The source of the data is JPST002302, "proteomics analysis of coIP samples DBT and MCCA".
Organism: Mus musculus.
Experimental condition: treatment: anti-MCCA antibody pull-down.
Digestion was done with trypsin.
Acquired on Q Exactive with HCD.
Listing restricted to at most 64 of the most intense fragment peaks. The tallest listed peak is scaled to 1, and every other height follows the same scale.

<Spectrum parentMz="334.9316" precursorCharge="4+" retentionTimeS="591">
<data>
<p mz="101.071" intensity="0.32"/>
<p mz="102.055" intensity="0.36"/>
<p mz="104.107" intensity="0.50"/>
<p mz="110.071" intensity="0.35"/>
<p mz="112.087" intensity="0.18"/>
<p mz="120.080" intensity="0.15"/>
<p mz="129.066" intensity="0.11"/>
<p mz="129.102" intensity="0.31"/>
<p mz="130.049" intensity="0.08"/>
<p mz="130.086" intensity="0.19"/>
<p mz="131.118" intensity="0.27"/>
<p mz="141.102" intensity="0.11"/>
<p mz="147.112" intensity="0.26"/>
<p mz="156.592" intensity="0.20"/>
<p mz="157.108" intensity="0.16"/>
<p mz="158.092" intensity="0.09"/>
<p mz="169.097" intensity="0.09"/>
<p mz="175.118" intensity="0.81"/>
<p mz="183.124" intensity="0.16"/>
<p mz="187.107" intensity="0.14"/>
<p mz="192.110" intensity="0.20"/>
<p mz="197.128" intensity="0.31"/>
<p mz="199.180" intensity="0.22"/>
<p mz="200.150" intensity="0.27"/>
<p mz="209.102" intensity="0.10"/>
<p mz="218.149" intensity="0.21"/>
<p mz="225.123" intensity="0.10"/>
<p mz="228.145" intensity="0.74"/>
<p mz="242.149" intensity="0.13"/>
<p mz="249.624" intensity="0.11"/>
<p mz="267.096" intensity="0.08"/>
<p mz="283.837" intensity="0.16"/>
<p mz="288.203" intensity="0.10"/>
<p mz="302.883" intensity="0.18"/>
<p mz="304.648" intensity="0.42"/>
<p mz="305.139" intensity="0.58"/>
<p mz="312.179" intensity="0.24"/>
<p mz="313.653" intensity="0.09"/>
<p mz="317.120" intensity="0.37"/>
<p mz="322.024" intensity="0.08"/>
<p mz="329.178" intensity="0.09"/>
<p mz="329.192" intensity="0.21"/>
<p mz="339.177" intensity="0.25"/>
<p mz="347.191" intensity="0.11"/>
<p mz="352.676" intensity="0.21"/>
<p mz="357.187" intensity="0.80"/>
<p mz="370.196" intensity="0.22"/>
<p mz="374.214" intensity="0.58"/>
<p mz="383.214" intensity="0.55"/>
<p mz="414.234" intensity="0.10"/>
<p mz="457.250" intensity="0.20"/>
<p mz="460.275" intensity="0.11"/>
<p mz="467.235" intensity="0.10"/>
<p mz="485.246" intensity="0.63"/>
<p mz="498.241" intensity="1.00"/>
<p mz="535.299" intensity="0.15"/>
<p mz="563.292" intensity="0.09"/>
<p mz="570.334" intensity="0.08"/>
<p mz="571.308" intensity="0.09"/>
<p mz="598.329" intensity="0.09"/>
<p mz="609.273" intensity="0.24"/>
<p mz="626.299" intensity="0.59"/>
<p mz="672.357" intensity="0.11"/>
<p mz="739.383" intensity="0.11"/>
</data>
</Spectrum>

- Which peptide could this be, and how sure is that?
  1. RAEQLLQDAHR (firm)

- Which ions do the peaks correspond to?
  - y1, 175.118
- y2, 312.179
- y2^2, 156.592
- y3, 383.214
- y3^2, 192.110
- y4, 498.241
- y4^2, 249.624
- y5, 626.299
- y5^2, 313.653
- y6, 739.383
- y6^2, 370.196
- b2, 228.145
- b3, 357.187
- b4, 485.246
- b5, 598.329
- y1-H2O, 157.108
- y1-NH3, 158.092
- y5-NH3, 609.273
- y5-H2O^2, 304.648
- y5-NH3^2, 305.139
- b3-H2O, 339.177
- b4-H2O, 467.235
- a2, 200.150
- a3, 329.192
- a4, 457.250
- a5, 570.334
- AH internal, 209.102
- QL internal, 242.149
- Imm-Q, 101.071
- Imm-E, 102.055
- Imm-H, 110.071
- Imm-R-NH3, 112.087